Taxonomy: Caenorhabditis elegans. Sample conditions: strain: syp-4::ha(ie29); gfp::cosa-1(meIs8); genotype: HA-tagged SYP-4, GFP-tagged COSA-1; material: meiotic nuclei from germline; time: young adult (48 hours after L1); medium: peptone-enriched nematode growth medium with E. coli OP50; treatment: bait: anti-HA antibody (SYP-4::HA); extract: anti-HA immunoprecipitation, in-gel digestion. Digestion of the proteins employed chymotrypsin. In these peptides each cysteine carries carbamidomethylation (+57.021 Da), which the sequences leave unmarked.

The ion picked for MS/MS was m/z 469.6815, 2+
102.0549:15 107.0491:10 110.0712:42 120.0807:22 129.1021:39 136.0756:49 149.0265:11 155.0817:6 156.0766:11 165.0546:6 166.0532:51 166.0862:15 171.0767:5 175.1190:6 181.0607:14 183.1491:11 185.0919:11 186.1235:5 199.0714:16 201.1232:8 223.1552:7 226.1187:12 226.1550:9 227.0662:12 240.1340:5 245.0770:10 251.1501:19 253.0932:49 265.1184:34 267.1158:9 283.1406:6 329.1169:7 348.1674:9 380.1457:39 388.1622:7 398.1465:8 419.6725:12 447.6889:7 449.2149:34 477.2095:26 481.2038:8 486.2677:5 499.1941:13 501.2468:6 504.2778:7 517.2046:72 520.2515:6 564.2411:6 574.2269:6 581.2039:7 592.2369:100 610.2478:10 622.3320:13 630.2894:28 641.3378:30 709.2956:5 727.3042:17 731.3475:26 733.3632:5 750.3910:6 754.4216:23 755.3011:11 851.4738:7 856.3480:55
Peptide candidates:
- EDLHDYM[Oxidation] (99%)
PTMs: oxidation on M7
Formula: C39H55N9O16S
Mass error: -0.3 ppm
Intensity explained: 46%
Cleavages seen: 4 of 6
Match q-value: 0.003
Protein match: Beta-lactamase-like protein 2 homolog (Y53F4B.39, Q95Q18)
Location: 171-177
Protein's organism: Caenorhabditis elegans
Ions assigned: 102.0549 a1+; 110.0712 imm H; 136.0756 imm Y; 166.0532 y1+; 227.0662 b2-H2O+; 245.0770 b2+; 265.1184 y2-CH4SO+; 329.1169 y2+; 380.1457 y3-CH4SO+; 477.2095 b4-H2O+; 481.2038 int DLHD; 517.2046 y4-CH4SO+; 581.2039 y4+; 592.2369 b5-H2O+; 610.2478 b5+; 630.2894 y5-CH4SO+; 755.3011 b6-H2O+